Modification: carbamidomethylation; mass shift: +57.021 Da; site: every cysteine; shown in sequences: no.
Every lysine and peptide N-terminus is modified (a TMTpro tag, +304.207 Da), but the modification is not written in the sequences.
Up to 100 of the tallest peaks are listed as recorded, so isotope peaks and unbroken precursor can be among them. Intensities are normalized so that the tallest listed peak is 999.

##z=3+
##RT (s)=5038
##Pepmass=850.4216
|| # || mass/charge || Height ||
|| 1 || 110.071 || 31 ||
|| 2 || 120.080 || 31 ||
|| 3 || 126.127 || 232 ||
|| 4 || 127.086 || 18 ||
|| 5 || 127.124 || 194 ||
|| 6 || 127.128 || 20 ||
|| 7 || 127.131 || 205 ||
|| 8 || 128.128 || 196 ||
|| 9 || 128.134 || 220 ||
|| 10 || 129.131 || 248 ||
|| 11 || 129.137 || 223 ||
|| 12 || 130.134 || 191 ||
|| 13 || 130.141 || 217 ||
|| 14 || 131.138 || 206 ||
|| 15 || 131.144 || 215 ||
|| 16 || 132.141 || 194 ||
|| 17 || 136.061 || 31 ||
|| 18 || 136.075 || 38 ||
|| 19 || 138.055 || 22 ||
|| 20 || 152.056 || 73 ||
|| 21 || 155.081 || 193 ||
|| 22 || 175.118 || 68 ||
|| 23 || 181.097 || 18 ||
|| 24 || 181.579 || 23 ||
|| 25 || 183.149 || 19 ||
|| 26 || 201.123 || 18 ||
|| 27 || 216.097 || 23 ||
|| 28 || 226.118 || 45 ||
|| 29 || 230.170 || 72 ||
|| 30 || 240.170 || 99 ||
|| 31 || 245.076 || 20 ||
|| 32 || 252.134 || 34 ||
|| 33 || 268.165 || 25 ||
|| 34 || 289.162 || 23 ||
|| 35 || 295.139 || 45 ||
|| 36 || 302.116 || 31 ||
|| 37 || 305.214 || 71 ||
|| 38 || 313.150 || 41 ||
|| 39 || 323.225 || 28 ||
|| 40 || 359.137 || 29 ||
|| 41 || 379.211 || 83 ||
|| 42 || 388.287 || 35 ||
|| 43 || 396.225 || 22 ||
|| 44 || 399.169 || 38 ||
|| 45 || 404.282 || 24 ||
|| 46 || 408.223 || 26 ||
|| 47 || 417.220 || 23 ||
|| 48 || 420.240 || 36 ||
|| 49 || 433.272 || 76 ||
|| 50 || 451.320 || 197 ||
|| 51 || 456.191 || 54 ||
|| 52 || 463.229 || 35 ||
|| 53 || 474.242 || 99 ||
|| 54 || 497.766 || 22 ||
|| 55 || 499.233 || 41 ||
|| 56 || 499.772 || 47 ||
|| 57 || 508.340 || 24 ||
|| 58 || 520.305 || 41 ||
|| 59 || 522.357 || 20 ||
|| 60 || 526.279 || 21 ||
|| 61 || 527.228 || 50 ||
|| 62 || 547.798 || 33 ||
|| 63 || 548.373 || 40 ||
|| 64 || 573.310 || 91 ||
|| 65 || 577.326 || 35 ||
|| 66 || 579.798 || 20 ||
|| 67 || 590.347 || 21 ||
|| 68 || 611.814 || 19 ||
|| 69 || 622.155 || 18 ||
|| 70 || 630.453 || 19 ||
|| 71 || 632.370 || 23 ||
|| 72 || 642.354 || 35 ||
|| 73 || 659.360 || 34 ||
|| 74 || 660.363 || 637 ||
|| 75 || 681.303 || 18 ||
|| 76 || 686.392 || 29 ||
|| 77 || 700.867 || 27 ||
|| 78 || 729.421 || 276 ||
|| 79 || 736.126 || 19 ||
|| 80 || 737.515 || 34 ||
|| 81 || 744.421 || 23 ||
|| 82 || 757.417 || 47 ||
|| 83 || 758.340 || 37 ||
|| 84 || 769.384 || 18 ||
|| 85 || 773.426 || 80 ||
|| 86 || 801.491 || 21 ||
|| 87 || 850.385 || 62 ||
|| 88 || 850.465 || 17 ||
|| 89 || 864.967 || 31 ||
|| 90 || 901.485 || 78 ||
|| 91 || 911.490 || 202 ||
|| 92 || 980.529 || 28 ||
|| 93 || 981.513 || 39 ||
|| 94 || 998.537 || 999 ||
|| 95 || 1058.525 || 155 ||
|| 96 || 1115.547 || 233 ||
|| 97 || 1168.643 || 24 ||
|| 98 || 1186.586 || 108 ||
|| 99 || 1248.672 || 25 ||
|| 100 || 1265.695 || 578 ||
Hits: {"QSGT(ph)PPGM(ox)GAPGIPGASIVGGAGGR": 0.99}
Formula: C98[13C]7H175N30[15N]2O37PS; Theoretical neutral mass: 2548.2430 Da; Precursor error: -0.0 ppm; Matched intensity: 79%; Backbone bonds with an ion: 15 of 24; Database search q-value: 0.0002; Protein: RAB11-binding protein RELCH (Relch, Q148V7); Residues: 140-164; Taxon: Mus musculus
Peak annotations:
998.537	y12
660.363	b4-H3PO4
1265.695	y15
129.131	tag reporter
1115.547	b9-H3PO4
126.127	tag reporter
129.137	tag reporter
128.134	tag reporter
130.141	tag reporter
131.144	tag reporter
131.138	tag reporter
127.131	tag reporter
911.490	b7-H3PO4
128.128	tag reporter
132.141	tag reporter
127.124	tag reporter
155.081	int PG
130.134	tag reporter
1058.525	b8-H3PO4
1186.586	b10-H3PO4
474.242	y6
573.310	y7
773.426	y9
901.485	y11
433.272	b1
305.214	tag ion
175.118	y1
456.191	int PPGM(ox)G
527.228	int PPGM(ox)GA
757.417	b5-H3PO4
499.772	y12++
226.118	int GAP
520.305	b2
313.150	int PGAS
981.513	y12-NH3
399.169	int PPGM(ox)
758.340	b4
577.326	b3
252.134	int PPG
547.798	y13-NH3++
302.116	int PGM(ox)
359.137	int PGM(ox)G
686.392	y8
980.529	y12-H2O
268.165	int PGI
1248.672	y15-NH3
1168.643	y14
417.220	y5
289.162	y3
216.097	int GAS
127.128	tag reporter
127.086	int PG-CO
201.123	int SI

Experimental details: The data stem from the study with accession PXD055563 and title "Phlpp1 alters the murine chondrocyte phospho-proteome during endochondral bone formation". In terms of species, the sample is from Mus musculus. Sample conditions: material: chondrocytes; extract: phosphopeptide enriched (Fe-NTA); fraction: 09. Protease: trypsin. Mass spectrometer used: Orbitrap Fusion Lumos.